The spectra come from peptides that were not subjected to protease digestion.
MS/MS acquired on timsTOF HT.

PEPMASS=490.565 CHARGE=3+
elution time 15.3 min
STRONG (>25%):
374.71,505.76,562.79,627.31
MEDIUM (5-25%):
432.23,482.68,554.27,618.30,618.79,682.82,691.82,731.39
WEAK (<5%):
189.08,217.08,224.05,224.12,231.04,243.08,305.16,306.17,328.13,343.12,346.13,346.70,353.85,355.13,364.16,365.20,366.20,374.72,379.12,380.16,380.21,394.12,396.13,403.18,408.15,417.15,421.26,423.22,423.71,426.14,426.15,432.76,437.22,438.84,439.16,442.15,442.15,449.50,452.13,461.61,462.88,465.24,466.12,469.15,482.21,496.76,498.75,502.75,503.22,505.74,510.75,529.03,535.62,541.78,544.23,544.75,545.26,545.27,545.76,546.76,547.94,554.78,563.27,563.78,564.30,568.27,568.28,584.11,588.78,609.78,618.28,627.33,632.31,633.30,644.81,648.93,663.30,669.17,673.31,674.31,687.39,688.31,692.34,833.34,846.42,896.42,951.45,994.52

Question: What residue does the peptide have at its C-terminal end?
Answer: It is arginine (R).

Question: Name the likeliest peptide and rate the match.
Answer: SEENFDGNRVFR
P(correct): 99%

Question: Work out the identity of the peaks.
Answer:
m/z 421.26: y3
m/z 374.71: y6²⁺
m/z 432.23: y7²⁺
m/z 505.76: y8²⁺
m/z 562.79: y9²⁺
m/z 627.31: y10²⁺
m/z 691.82: y11²⁺
m/z 346.13: b3
m/z 305.16: y2-NH3
m/z 731.39: y6-NH3
m/z 366.20: y6-NH3²⁺
m/z 846.42: y7-NH3
m/z 423.22: y7-H2O²⁺
m/z 423.71: y7-NH3²⁺
m/z 496.76: y8-H2O²⁺
m/z 554.27: y9-NH3²⁺
m/z 618.30: y10-H2O²⁺
m/z 618.79: y10-NH3²⁺
m/z 682.82: y11-H2O²⁺
m/z 442.15: b4-H2O

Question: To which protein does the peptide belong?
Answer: Carboxypeptidase B (Cpb1, B2RS76), residues 16 to 27.

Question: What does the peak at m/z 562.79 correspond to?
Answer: mz=562.79; ion=y9²⁺; description=the last 9 residues (NFDGNRVFR), charge 2+

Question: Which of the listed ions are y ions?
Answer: y3, y6, y7, y8, y9, y10 and y11.

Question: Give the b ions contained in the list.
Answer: b3.